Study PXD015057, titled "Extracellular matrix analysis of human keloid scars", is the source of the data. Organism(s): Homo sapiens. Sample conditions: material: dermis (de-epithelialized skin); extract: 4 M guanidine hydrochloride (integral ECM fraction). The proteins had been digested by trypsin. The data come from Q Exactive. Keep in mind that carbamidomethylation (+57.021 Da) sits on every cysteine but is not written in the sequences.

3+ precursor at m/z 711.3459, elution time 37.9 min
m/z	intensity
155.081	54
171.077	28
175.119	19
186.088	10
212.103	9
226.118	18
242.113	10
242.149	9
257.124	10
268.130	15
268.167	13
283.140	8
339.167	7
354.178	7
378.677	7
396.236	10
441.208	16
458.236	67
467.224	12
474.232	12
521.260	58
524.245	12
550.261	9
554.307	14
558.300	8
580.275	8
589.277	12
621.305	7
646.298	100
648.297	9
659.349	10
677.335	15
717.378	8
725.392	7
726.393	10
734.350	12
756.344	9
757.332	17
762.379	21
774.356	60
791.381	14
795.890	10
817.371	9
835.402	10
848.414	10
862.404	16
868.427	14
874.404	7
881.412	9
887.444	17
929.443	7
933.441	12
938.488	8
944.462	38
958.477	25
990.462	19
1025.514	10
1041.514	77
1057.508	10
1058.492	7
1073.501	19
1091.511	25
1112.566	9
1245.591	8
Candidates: {"GAAGPP[+15.9949]GPP[+15.9949]GAAGTPGLQGMPGER": "80%"}
Observed mass: 2131.016 Da
Peak labels: GP internal = 155.08, P[+15.9949]G internal = 171.08, y1 = 175.12, QG internal = 186.09, AGP internal = 226.12, P[+15.9949]GA internal = 242.11, LQ internal = 242.15, b4 = 257.12, GPP[+15.9949] internal = 268.13, PGL internal = 268.17, AGPP[+15.9949] internal = 339.17, b5 = 354.18, y7-H2O 2+ = 378.68, y4-NH3 = 441.21, y4 = 458.24, b6 = 467.22, y10 2+ = 521.26, b7 = 524.25, y5 = 589.28, b8 = 621.31, y6 = 646.30, b9 = 734.35, y7-H2O = 756.34, y7-NH3 = 757.33, y7 = 774.36, y17-H2O 2+ = 795.89, b11 = 862.40, y19-NH3 2+ = 881.41, y8 = 887.44, y20-H2O 2+ = 929.44, b12 = 933.44, y9 = 944.46, b13 = 990.46, y10 = 1041.51, b14-H2O = 1073.50, b14 = 1091.51, b16 = 1245.59